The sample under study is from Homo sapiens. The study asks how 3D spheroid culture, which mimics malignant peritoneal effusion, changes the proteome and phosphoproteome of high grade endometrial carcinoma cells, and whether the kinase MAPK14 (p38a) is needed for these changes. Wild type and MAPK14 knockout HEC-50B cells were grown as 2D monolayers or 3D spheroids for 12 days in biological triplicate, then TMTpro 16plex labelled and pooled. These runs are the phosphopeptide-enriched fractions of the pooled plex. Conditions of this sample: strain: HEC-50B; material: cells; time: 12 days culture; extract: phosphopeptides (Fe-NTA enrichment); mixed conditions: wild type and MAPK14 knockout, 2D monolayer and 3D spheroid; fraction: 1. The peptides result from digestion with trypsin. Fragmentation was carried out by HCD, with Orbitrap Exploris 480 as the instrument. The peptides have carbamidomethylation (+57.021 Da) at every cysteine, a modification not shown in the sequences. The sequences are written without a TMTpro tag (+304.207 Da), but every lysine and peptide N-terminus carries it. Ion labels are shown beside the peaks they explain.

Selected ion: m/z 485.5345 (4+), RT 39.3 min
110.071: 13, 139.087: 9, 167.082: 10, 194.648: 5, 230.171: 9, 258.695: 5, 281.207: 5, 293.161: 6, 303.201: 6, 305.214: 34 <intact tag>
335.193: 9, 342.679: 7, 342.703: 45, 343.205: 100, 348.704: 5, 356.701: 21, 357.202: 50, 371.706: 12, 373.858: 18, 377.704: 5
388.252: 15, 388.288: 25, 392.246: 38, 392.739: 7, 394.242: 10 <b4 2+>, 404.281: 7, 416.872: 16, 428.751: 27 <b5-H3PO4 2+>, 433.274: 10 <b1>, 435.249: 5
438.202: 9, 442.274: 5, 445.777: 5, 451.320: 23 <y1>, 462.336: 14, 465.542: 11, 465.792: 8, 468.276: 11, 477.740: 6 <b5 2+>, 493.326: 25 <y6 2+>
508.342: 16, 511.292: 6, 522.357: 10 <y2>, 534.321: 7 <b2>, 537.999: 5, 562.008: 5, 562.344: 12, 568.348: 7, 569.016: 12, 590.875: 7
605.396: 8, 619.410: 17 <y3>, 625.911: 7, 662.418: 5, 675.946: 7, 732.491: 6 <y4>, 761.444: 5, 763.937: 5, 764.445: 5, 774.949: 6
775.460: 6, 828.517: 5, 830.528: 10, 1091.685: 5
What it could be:
1) QTPRS[Phospho]PRLPAK	99%
Mods: phosphorylation on S5; Calculated mass: 1938.1061 Da; Share of listed intensity explained: 21%; Bonds covered: 8 of 10; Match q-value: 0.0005; From protein: C2 calcium-dependent domain-containing protein 4C (C2CD4C, Q8TF44); Location: 85-95; Taxon: Homo sapiens; Order taken from the database: P3-R4, P6-R7